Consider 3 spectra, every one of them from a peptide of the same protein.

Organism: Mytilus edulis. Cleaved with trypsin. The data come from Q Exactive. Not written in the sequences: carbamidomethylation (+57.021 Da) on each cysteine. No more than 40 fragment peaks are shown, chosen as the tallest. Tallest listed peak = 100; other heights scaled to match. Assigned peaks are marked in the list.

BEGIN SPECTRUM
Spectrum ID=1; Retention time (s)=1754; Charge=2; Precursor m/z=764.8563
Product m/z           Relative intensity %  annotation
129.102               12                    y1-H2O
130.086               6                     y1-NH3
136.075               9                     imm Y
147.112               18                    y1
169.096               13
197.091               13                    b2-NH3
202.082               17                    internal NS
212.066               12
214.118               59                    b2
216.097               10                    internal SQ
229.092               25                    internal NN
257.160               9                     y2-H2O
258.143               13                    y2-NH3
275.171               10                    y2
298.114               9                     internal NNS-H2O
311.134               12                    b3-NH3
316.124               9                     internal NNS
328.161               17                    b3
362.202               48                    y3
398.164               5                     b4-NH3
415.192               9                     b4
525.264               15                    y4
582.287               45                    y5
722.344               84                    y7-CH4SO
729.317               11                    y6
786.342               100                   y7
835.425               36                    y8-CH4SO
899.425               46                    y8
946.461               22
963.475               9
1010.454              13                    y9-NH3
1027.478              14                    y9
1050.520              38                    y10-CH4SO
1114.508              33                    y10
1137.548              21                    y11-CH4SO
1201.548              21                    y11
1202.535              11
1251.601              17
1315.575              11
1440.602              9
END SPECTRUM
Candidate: VNNSSQIGM(+15.99)GYSQK
Assignment confidence: very strong

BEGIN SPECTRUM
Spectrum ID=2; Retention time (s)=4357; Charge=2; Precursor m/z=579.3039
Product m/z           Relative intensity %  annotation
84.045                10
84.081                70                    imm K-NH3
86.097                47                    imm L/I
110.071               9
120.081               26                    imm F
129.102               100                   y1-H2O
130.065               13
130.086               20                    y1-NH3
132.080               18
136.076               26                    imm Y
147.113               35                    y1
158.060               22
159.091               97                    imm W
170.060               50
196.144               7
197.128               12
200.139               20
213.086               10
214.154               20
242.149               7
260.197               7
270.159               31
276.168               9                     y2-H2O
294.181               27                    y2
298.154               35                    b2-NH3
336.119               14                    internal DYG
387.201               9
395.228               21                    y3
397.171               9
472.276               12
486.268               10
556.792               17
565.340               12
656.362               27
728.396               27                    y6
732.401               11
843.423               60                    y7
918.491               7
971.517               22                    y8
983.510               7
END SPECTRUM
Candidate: WKDYGLTFK
Assignment confidence: very strong

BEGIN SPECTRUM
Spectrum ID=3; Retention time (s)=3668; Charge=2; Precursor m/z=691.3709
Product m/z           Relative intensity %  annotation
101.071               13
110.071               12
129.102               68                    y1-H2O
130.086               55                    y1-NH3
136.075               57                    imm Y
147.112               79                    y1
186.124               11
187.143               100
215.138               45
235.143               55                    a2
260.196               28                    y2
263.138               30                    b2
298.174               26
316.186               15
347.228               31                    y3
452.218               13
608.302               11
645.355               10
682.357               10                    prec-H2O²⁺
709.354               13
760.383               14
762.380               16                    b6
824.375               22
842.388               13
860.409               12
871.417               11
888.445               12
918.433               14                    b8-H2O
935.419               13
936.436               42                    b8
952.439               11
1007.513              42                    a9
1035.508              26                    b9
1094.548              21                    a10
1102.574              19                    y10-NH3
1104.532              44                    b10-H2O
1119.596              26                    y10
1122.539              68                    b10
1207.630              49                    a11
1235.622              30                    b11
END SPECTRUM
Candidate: YVLDRDSSVSLK
Assignment confidence: very strong
Probably mixed in: TLTIQDTGVGM(+15.99)TK, 2+, precursor 690.86. Ions: b2 215.14, b3 316.19, y4 452.22, y6 608.30, y7 709.35, y8 824.38, y9 952.44

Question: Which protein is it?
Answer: VDAC2 (MEDL_32492, A0A8S3SPQ5).

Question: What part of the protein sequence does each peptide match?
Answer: WKDYGLTFK (102-110), YVLDRDSSVSLK (263-274), VNNSSQIGMGYSQK (275-288).

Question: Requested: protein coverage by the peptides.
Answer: 35 of its 321 residues (11%).